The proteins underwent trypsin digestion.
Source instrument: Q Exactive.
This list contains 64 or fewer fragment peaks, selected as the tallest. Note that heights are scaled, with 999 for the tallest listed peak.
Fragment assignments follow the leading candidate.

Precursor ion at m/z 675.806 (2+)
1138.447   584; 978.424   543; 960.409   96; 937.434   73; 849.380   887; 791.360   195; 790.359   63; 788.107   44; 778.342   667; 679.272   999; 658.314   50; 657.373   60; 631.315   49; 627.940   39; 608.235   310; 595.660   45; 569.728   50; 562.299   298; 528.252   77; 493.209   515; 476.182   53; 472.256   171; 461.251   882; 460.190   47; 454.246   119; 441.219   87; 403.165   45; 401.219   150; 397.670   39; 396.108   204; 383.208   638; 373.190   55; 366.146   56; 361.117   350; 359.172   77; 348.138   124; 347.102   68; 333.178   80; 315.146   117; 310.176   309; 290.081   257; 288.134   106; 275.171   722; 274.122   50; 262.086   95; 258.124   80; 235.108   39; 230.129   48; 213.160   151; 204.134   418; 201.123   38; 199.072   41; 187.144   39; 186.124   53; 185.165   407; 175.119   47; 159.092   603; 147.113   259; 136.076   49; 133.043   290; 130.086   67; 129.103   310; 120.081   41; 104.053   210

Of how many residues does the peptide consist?
It has 12 residues.

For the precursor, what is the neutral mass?
The m/z less the proton mass (1.00728), all multiplied by 2, is 1349.597 Da.

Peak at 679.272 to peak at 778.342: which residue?
The separation is 99.070, consistent with valine (V) at residue mass 99.068.

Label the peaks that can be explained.
147.113 [y1 +K], 333.178 [y3 +GE], 493.209 [y4 +C[Carbamidomethyl]], 608.235 [y5 +D], 679.272 [y6 +A], 778.342 [y7 +V], 849.380 [y8 +A], 978.424 [y9 +E], 1138.447 [y10 +C[Carbamidomethyl]], 569.728 [y10^2], 213.160 [b2 +VL], 373.190 [b3 +C[Carbamidomethyl]], 129.103 [y1-H2O], 130.086 [y1-NH3], 476.182 [y4-NH3], 960.409 [y9-H2O], 185.165 [a2], 262.086 [internal C[Carbamidomethyl]E-CO], 274.122 [internal LC[Carbamidomethyl]], 290.081 [internal C[Carbamidomethyl]E], 347.102 [internal ADC[Carbamidomethyl]], 361.117 [internal C[Carbamidomethyl]EA], 403.165 [internal LC[Carbamidomethyl]E], 133.043 [imm C(cam)]

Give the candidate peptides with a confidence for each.
VLC[Carbamidomethyl]EAVADC[Carbamidomethyl]GEK, probability 95%

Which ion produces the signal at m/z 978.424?
That's y9 at m/z 978.424, in other words the last 9 residues (EAVADCGEK), charge 1+.

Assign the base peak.
m/z 679.272 corresponds to y6, i.e. the last 6 residues (ADCGEK), charge 1+.

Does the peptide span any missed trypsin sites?
No.

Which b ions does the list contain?
b2 and b3.